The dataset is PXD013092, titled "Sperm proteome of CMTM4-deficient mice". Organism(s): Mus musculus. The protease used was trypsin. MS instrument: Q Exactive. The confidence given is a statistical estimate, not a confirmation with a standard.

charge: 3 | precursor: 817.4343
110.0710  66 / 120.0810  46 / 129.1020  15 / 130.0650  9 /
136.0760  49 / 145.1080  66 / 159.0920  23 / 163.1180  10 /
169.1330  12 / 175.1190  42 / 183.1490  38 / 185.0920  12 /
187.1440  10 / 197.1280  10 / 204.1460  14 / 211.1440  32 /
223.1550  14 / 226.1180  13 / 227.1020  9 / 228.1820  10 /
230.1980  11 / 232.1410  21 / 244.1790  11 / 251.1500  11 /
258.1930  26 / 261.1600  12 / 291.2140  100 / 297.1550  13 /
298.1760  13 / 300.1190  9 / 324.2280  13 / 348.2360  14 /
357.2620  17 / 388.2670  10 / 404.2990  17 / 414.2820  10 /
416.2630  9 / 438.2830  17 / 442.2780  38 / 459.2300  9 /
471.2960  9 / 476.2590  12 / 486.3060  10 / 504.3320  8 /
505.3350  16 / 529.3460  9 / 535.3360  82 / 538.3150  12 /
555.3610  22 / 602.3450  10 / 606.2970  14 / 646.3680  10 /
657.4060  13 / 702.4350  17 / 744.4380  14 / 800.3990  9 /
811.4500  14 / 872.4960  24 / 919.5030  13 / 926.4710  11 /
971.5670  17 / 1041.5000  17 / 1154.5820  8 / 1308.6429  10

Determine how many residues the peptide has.
Residue count: 19.

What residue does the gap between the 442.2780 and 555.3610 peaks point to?
The gap equals 113.0830 and corresponds to leucine or isoleucine (L/I), which has a residue mass of 113.0841.

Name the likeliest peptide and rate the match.
[+144.1021]-SPIIFIGTGEHIDDFEPFK[+144.1021] [99%]

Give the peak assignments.
y1 291.2140 | y3 535.3360 | immonium H 110.0710 | cleaved tag 145.1080 | immonium F 120.0810 | b3 442.2780 | b4 555.3610 | b1 232.1410 | b5 702.4350 | y2 438.2830 | y7 1041.5000 | a1 204.1460 | y5 811.4500 | internal PII 324.2280 | y6 926.4710 | a3 414.2820 | y4-H2O 646.3680 | internal PIIF 471.2960 | y8 1154.5820